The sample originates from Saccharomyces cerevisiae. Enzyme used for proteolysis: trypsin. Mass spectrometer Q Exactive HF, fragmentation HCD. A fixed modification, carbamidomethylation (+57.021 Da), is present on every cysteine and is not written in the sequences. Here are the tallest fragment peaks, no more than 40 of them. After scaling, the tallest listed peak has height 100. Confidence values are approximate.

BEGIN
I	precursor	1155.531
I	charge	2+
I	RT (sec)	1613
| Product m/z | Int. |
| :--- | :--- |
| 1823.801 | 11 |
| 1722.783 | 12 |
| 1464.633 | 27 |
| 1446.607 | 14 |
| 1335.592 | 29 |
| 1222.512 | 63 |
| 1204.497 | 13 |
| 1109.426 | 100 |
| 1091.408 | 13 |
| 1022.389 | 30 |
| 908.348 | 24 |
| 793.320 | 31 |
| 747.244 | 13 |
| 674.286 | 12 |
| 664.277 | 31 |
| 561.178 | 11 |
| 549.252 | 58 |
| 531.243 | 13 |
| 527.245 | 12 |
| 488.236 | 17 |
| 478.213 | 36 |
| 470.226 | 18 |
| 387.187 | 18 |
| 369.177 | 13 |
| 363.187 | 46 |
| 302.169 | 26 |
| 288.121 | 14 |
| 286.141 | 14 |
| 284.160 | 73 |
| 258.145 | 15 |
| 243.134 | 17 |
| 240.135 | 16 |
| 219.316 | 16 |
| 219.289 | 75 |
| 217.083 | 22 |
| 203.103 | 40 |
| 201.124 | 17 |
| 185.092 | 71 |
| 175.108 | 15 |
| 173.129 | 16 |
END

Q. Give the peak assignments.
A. y3+ +SEK 363.19 | y4+ +D 478.21 | y5+ +A 549.25 | y6+ +D 664.28 | y7+ +E 793.32 | y8+ +D 908.35 | y9+ +N 1022.39 | y10+ +S 1109.43 | y11+ +I 1222.51 | y12+ +I 1335.59 | y13+ +E 1464.63 | b2+ +TT 203.10 | b3+ +V 302.17 | b5+ +AD 488.24 | y2-H2O+ 258.15 | y5-H2O+ 531.24 | y10-H2O+ 1091.41 | y11-H2O+ 1204.50 | y13-H2O+ 1446.61 | b2-H2O+ 185.09 | b3-H2O+ 284.16 | b5-H2O+ 470.23 | a2+ 175.11 | TV-CO internal 173.13 | TV internal 201.12 | DT internal 217.08 | LE internal 243.13 | VAD internal 286.14 | ADT internal 288.12 | TVAD internal 387.19

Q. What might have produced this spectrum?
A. TTVADTGSLEIISNDEDADSEK (99%)

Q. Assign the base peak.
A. Ion: y10+. m/z: 1109.426. Corresponds to the last 10 residues (SNDEDADSEK), charge 1+.

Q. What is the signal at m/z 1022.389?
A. The peak at m/z 1022.389 is assigned to y9+, which represents the last 9 residues (NDEDADSEK), charge 1+.

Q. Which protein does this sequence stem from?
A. tRNA (34-2'-O)-methyltransferase regulator RTT10 (RTT10, Q08924), residues 978 to 999.

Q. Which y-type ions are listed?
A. y3, y4, y5, y6, y7, y8, y9, y10, y11, y12 and y13.